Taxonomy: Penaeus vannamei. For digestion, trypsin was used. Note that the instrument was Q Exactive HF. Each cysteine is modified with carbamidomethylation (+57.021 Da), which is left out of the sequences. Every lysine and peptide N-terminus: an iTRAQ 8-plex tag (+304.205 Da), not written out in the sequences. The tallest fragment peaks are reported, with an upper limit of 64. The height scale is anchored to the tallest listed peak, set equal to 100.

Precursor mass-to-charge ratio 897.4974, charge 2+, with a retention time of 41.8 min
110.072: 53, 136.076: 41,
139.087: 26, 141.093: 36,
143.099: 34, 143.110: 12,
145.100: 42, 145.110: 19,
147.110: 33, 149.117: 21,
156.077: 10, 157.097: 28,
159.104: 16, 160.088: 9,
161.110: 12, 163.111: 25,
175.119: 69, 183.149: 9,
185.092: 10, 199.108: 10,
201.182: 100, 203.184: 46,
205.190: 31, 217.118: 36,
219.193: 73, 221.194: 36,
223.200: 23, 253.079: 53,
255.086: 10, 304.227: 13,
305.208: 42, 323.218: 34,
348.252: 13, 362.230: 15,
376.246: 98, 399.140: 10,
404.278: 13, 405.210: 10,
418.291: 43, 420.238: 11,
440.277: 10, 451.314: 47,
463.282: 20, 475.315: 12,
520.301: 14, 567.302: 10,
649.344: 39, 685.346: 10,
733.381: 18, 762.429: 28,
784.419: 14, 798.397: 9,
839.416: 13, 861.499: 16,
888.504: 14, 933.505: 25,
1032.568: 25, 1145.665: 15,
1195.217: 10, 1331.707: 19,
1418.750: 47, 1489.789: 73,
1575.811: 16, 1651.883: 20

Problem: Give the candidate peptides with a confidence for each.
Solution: ASGEIVSITQVTER, probability 99%

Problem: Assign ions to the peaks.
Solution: {"175.12": "y(1)", "348.25": "a(1)", "376.25": "b(1)", "405.21": "y(3)", "463.28": "b(2)", "520.30": "b(3)", "649.34": "b(4)", "733.38": "y(6)", "762.43": "b(5)", "861.50": "b(6)", "888.50": "p-H2O++", "933.51": "y(8)", "1032.57": "y(9)", "1145.67": "y(10)", "1331.71": "y(12)", "1418.75": "y(13)"}

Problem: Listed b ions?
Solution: b1, b2, b3, b4, b5 and b6.

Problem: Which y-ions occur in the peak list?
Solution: y1, y3, y6, y8, y9, y10, y12 and y13.

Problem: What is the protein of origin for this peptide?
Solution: Large ribosomal subunit protein eL20 (C7M84_008934, A0A423T897), residues 95 to 108 (other genes whose proteins hold it: 1).